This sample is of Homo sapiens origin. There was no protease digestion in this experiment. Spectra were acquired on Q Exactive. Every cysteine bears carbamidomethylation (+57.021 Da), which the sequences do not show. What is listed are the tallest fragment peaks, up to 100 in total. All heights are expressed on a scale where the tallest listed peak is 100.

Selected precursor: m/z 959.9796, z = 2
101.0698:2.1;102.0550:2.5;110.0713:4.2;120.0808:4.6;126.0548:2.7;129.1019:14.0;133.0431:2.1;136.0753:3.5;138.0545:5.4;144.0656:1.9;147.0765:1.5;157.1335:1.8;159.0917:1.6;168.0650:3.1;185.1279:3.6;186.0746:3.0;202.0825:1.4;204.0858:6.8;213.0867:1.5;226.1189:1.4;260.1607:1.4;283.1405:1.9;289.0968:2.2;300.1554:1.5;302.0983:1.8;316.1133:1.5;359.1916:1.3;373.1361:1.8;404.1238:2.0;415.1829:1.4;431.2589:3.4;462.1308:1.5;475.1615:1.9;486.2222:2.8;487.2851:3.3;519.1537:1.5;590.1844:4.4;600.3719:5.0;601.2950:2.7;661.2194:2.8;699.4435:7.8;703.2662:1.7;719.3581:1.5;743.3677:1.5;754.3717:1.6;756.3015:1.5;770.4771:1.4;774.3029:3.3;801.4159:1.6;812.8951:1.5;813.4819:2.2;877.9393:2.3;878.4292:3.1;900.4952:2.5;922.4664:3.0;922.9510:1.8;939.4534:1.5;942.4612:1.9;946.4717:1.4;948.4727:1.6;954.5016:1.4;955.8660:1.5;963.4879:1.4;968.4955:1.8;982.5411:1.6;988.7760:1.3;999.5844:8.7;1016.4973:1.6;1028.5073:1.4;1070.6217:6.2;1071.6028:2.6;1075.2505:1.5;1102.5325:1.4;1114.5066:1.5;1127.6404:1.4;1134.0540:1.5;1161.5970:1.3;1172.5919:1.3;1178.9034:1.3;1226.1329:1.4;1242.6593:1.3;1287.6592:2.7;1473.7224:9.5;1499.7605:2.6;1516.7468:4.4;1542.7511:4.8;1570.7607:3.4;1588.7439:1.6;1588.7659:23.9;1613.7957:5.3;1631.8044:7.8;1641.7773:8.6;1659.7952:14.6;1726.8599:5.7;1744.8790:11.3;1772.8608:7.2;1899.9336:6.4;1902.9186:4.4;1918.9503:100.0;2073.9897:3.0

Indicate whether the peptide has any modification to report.
Yes. Modification(s): acetylation on the N-terminus.

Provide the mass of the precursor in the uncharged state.
1917.945 Da; that is (m/z − 1.00728) times 2.

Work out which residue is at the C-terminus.
Glycine, written G.

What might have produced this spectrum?
1) [Acetyl]-TSKKLVNSVAGCADDALAG (0.99)

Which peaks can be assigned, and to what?
Imm-C(cam) at 133.0431; b1 at 144.0656; y2 at 147.0765; b2-H2O at 213.0867; y3 at 260.1607; AGC internal at 289.0968; DAL internal at 300.1554; ADD internal at 302.0983; b3 at 359.1916; ADDA internal at 373.1361; GCAD internal at 404.1238; DDAL internal at 415.1829; CADD internal at 462.1308; b4 at 487.2851; b5 at 600.3719; b6 at 699.4435; y8-H2O at 774.3029; b7 at 813.4819; b17-H2O(2+) at 877.9393; b17-NH3(2+) at 878.4292; b18(2+) at 922.4664; b9 at 999.5844; b10 at 1070.6217; b11 at 1127.6404; b12 at 1287.6592; b14 at 1473.7224; y16-H2O at 1542.7511; b15-H2O at 1570.7607; b15 at 1588.7659; a16 at 1631.8044; b16-H2O at 1641.7773; b16 at 1659.7952; precursor at 1918.9503

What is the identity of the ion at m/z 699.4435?
m/z 699.4435, ion b6, the first 6 residues (TSKKLV), charge 1+.

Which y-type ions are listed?
y2 and y3.